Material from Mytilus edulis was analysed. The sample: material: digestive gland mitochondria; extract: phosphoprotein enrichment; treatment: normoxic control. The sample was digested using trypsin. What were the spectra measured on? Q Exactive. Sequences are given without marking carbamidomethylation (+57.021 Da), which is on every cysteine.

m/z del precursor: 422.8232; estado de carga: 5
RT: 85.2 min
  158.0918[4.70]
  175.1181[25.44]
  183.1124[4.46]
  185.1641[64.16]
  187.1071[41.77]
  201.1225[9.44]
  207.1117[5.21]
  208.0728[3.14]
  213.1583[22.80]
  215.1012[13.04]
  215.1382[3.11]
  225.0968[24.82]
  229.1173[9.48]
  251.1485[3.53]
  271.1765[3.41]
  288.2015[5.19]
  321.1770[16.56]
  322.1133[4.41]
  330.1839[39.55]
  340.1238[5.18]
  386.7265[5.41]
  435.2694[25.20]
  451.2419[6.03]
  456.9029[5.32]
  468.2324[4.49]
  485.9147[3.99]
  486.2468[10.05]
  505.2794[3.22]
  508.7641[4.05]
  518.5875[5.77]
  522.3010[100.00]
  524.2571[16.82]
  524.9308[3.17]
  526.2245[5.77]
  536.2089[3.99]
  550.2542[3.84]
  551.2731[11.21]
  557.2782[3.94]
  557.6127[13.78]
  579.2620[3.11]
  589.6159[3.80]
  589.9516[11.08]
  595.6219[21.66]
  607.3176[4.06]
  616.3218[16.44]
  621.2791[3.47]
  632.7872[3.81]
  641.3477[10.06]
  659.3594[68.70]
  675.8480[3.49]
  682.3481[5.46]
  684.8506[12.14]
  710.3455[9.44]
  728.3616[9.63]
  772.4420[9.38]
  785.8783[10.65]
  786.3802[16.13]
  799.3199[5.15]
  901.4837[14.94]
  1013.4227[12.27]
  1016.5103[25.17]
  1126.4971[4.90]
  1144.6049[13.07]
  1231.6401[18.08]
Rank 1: LVIDVDSHSKDEIHSFIR
Conf.: 99%
Lower-ranked matches: none
Elemental formula: C93H148N26O30
Monoisotopic mass: 2109.0855 Da
Precursor error: -2.8 ppm
Precursor neutral mass: 2109.080 Da
Order not fixed by the main ion series: L1-V2
Peak identities: 158.0918 y1-NH3 | 175.1181 y1 | 185.1641 a2 | 187.1071 DV-CO internal | 201.1225 ID-CO internal | 213.1583 b2 | 215.1012 DV internal | 225.0968 SH internal | 229.1173 ID internal | 251.1485 IH internal | 271.1765 y2-NH3 | 288.2015 y2 | 321.1770 y5-H2O²⁺ | 322.1133 DSH-H2O internal | 330.1839 y5²⁺ | 340.1238 DSH internal | 386.7265 y6²⁺ | 435.2694 y3 | 451.2419 y7²⁺ | 456.9029 y11³⁺ | 485.9147 y12³⁺ | 505.2794 y4-NH3 | 508.7641 y8²⁺ | 522.3010 y4 | 524.2571 y13³⁺ | 557.2782 y14³⁺ | 595.6219 y15³⁺ | 607.3176 y10-H2O²⁺ | 616.3218 y10²⁺ | 641.3477 y5-H2O | 659.3594 y5 | 675.8480 y11-H2O²⁺ | 684.8506 y11²⁺ | 728.3616 y12²⁺ | 772.4420 y6 | 785.8783 y13²⁺ | 786.3802 b14-NH3²⁺ | 901.4837 y7 | 1016.5103 y8 | 1144.6049 y9 | 1231.6401 y10